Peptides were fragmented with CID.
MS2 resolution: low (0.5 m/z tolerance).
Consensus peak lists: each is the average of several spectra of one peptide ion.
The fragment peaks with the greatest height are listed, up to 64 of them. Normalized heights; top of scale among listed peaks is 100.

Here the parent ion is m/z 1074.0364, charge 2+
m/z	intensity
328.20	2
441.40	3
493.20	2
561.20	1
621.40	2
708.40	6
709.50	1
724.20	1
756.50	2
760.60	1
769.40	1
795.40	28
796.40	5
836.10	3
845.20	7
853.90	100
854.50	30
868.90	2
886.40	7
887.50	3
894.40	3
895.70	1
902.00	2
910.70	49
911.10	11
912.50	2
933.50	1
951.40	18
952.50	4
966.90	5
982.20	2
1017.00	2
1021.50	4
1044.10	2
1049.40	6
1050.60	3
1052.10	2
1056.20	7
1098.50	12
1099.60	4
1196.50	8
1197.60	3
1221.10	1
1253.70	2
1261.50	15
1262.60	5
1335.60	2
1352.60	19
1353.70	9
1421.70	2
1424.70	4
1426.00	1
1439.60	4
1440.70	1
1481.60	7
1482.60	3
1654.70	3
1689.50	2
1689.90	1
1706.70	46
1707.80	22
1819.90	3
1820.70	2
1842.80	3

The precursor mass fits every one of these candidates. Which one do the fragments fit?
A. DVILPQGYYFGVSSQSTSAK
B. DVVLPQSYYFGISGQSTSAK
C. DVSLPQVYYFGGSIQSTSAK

A fits best. How many b and y ions match? 26 for A, 7 for B and 7 for C.

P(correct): 99%
Marked peaks: 853.90 (y16²⁺), 910.70 (y17²⁺), 1706.70 (y16), 795.40 (y8), 1707.80 (y16 13C), 1352.60 (b12), 951.40 (y10), 1261.50 (y12), 1098.50 (y11), 1353.70 (b12 13C), 1196.50 (b10), 1481.60 (y14), 886.40 (b8), 1049.40 (b9), 708.40 (y7), 966.90 (y18²⁺), 1262.60 (y12 13C), 796.40 (y8 13C), 952.50 (y10 13C), 1099.60 (y11 13C), 1424.70 (y13), 1021.50 (a9), 1439.60 (b13), 1050.60 (b9 13C), 1482.60 (y14 13C), 894.40 (y9), 1197.60 (b10 13C), 1842.80 (b17), 1819.90 (y17), 887.50 (b8 13C), 1654.70 (b15), 1253.70 (b11), 1421.70 (b13-H2O), 493.20 (y5), 1335.60 (b12-NH3), 1440.70 (b13 13C), 709.50 (y7 13C)